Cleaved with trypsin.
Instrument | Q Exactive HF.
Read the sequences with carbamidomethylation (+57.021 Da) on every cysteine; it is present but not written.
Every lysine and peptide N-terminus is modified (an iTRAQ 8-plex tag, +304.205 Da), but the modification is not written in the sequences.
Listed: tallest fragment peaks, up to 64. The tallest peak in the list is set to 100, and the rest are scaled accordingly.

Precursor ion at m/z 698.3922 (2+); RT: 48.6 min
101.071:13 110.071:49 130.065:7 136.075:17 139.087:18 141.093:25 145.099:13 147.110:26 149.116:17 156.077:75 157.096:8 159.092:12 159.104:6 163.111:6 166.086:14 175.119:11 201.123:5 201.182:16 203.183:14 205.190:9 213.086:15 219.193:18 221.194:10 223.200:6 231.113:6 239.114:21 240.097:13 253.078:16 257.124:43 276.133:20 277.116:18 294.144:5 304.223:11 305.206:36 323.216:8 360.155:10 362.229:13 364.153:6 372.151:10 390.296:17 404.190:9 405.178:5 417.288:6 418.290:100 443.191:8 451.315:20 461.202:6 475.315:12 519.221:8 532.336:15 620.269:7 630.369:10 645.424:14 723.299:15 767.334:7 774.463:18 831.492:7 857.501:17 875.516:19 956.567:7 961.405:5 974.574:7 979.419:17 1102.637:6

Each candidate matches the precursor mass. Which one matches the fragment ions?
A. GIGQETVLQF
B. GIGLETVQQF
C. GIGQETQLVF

B fits best.

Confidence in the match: 99%
Matched peaks: y1 = 166.086 | y2 = 294.144 | b1 = 362.229 | b2 = 475.315 | b3 = 532.336 | b4 = 645.424 | b5 = 774.463 | b6 = 875.516 | b7 = 974.574 | b8 = 1102.637 | y2-H2O = 276.133 | y2-NH3 = 277.116 | y3-H2O = 404.190 | y3-NH3 = 405.178 | b6-H2O = 857.501 | b7-H2O = 956.567 | immonium Q = 101.071